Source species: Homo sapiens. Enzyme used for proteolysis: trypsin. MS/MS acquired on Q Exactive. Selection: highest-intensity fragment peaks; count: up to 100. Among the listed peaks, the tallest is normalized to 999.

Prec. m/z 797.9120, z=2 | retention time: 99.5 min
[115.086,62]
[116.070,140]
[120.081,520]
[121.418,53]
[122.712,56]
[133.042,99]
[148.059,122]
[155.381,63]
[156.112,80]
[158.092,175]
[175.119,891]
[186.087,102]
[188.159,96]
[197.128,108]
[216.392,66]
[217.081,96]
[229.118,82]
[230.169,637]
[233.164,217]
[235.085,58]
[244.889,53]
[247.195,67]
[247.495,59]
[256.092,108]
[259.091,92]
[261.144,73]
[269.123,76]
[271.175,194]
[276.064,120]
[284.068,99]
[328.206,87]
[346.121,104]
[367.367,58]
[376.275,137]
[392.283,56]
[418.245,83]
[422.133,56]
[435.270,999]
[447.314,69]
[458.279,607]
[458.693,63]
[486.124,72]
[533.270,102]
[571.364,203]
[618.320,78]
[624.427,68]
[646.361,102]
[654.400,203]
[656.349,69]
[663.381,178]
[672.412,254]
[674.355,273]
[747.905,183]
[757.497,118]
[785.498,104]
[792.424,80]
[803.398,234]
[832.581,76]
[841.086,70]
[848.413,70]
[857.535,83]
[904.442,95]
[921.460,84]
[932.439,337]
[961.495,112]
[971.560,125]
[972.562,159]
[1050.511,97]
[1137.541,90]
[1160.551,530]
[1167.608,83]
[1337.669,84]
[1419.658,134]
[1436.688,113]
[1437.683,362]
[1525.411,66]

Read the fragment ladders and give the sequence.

Precursor neutral mass is 1593.809 Da (m/z 797.9120, charge state 2+).

We read the y series from the C-terminus, starting from water plus a proton (19.018):
y1 175.119: +156.101 = R
y3 435.270: +260.151 = possibly F + L/I
y5 663.381: +228.111 = possibly D + L/I, or E + V, or M + P
y6 792.424: +129.043 = E
y7 921.460: +129.036 = E
y8 1050.511: +129.051 = E
y9 1137.541: +87.030 = S
Whole peptide (MH+) minus the last y ion: 457.28 = possibly D + L/I, or E + V, or M + P, after taking off the terminal +229.16

Take a proton (1.007) as the start and read the b series from the N-terminus:
b? 458.279: +457.272 = possibly D + L/I, or E + V, or M + P, after taking off the terminal +229.16
b? 674.355: +216.076 = possibly D + T, or E + S
b? 803.398: +129.043 = E
b? 932.439: +129.041 = E
b? 1160.551: +228.112 = possibly D + L/I, or E + V, or M + P
What remains between the final b ion and the whole peptide (MH+, less water)? 416.26 = a gap of unknown composition

What the steps support is <gap 457.272>SEEE<gap 228.112><gap 260.151>R; they leave the rest open.

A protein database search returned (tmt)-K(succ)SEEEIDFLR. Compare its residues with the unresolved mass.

Gap 457.272 -> (tmt)-K(succ) (457.274)
Gap 228.112 -> ID (228.111)
Gap 260.151 -> FL (260.152)
Total: 1593.809 Da calculated, 1593.809 Da from the precursor.

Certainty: 0.90
Identified fragments: y1 = 175.119, y3 = 435.270, y5 = 663.381, y6 = 792.424, y7 = 921.460, y8 = 1050.511, y9 = 1137.541, b1 = 458.279, b3 = 674.355, b4 = 803.398, b5 = 932.439, b7 = 1160.551, y1-17 = 158.092, y2-17 = 271.175, y3-17 = 418.245, y4-17 = 533.270, y7-17 = 904.442, b3-18 = 656.349, a3 = 646.361, internal SE = 217.081, internal ID = 229.118, internal EE = 259.091, internal SEE = 346.121, F immonium = 120.081, tag ion = 230.169